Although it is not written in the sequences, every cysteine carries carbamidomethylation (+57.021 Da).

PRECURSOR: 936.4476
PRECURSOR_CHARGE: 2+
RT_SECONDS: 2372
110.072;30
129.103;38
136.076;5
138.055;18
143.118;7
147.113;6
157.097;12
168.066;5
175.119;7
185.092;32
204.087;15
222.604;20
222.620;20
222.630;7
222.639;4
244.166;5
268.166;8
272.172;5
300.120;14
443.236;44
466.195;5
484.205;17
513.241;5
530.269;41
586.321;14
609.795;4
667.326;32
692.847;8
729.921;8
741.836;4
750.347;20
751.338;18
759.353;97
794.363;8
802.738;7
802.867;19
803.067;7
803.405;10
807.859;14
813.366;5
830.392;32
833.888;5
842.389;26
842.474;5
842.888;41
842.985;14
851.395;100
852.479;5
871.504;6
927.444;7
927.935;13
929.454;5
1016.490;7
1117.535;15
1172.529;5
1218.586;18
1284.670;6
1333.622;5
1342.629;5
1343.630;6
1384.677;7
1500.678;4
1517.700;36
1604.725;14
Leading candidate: GLPSPSDTTSVYHSPGRN
How sure: 0.99
Mods: none; Calculated monoisotopic mass: 1870.8810 Da; Protein match: Sterol regulatory element-binding protein 1 (SREBF1, P36956); Residues: 511-528; Organism: Homo sapiens; Order not shown by the fragments: G1-L2, P5-S6, P15-N18
Fragment assignments: {"y4": 443.236, "y5": 530.269, "y6": 667.326, "y7": 830.392, "y8": 929.454, "y9": 1016.490, "y10": 1117.535, "y11": 1218.586, "y11(2+)": 609.795, "y12": 1333.622, "y14": 1517.700, "y14(2+)": 759.353, "y15": 1604.725, "y15(2+)": 802.867, "y16(2+)": 851.395, "b3": 268.166, "b13": 1342.629, "y5-17": 513.241, "y7-17": 813.366, "y14-17": 1500.678, "y14-18(2+)": 750.347, "y15-17(2+)": 794.363, "y16-18(2+)": 842.389, "y16-17(2+)": 842.888, "a2": 143.118, "p-18(2+)": 927.444, "p-17(2+)": 927.935, "PS-28 internal": 157.097, "PS internal": 185.092, "PSD internal": 300.120, "PSPSD internal": 484.205, "immonium H": 110.072, "immonium Y": 136.076, "b13 isotope": 1343.630}

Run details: The sample was taken from Homo sapiens. Ion dissociation was performed by HCD.